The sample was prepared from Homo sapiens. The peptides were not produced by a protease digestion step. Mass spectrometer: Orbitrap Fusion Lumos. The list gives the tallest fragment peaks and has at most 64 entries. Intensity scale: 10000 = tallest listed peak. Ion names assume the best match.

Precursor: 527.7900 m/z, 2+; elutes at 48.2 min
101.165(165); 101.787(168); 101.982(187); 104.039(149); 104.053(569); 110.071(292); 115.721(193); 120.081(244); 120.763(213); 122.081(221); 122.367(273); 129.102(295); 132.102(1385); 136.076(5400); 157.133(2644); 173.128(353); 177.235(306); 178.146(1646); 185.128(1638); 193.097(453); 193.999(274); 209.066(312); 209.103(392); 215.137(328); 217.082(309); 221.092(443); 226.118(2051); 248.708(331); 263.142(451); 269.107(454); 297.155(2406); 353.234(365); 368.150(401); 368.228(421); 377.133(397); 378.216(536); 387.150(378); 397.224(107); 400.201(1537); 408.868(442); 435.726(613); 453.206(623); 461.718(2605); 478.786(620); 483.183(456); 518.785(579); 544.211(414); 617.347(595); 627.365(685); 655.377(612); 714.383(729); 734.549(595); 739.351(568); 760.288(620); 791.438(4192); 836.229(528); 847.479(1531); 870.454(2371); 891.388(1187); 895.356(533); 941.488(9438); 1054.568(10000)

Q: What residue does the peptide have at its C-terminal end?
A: That is leucine or isoleucine (L/I).

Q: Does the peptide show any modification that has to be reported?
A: No, there is none to report.

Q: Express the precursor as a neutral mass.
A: That works out to 1053.565 Da: (m/z − 1.00728) × 2.

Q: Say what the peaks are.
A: 104.053 = immonium M; 110.071 = immonium H; 132.102 = y1+; 157.133 = a2+; 185.128 = b2+; 263.142 = y2+; 378.216 = y6++; 400.201 = y3+; 435.726 = y7++; 518.785 = p-H2O++; 627.365 = y5+; 655.377 = b6+; 870.454 = y7+; 941.488 = y8+; 1054.568 = p+

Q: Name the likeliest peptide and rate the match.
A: LADQKVHML, probability 99%

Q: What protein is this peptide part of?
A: DNA cross-link repair 1A protein (DCLRE1A, Q6PJP8), residues 827 to 835.

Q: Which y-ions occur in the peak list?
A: y1, y2, y3, y5, y6, y7 and y8.

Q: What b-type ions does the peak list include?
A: b2 and b6.